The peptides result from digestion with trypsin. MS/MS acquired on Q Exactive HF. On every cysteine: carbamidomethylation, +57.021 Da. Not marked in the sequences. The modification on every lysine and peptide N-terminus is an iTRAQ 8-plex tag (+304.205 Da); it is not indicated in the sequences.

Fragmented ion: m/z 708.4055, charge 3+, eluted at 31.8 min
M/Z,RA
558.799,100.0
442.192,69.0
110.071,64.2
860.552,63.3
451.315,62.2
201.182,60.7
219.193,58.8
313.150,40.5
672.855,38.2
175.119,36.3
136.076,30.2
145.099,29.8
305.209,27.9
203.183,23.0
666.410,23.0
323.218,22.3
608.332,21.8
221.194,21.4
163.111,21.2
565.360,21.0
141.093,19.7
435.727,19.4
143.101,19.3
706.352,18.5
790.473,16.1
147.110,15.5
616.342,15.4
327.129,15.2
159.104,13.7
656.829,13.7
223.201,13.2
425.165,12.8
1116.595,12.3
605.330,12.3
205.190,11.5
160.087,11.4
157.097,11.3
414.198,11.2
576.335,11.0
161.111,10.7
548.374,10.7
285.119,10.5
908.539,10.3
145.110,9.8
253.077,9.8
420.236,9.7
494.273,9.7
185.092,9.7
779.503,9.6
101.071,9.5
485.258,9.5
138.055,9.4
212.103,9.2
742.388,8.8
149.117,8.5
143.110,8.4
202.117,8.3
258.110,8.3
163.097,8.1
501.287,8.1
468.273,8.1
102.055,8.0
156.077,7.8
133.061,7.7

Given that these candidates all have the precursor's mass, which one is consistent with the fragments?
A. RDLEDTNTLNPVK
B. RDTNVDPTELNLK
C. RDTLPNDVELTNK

(C)

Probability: 99%
Peak labels: 558.799 = b7++; 451.315 = y1+; 672.855 = b9++; 666.410 = y3+; 608.332 = b8++; 565.360 = y2+; 790.473 = b4+; 327.129 = int PND; 1116.595 = b7+; 576.335 = b2+; 908.539 = y5+; 779.503 = y4+; 501.287 = b6++; 102.055 = E immonium